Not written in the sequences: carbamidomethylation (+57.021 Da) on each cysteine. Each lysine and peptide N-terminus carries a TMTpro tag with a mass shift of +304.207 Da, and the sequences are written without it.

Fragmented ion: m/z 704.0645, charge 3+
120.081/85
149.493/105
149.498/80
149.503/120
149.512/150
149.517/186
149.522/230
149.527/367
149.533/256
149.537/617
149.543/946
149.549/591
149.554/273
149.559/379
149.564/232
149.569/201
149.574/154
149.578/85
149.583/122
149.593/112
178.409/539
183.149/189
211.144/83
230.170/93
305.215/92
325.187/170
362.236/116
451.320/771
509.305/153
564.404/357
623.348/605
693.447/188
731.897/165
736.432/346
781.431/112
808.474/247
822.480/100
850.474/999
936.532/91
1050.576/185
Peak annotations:
  451.320 y1 +K
  564.404 y2 +L
  693.447 y3 +E
  808.474 y4 +D
  936.532 y5 +Q
  1050.576 y6 +N
  362.236 b1 +G
  509.305 b2 +F
  623.348 b3 +N
  736.432 b4 +L
  850.474 b5 +N
  822.480 a5
  325.187 int. LNP
  120.081 Imm-F
  305.215 cleaved tag
Suggested sequence: GFNLNPLNQDELK 99%
Formula: C82[13C]14H154N20[15N]4O28
Monoisotopic mass: 2109.1715 Da
Precursor error: +0.1 ppm
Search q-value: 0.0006
Observed mass: 2109.172 Da

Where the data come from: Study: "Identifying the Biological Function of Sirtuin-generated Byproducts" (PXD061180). Species of origin: Homo sapiens. Protease: trypsin. MS/MS on Orbitrap Fusion Lumos, fragmentation by HCD.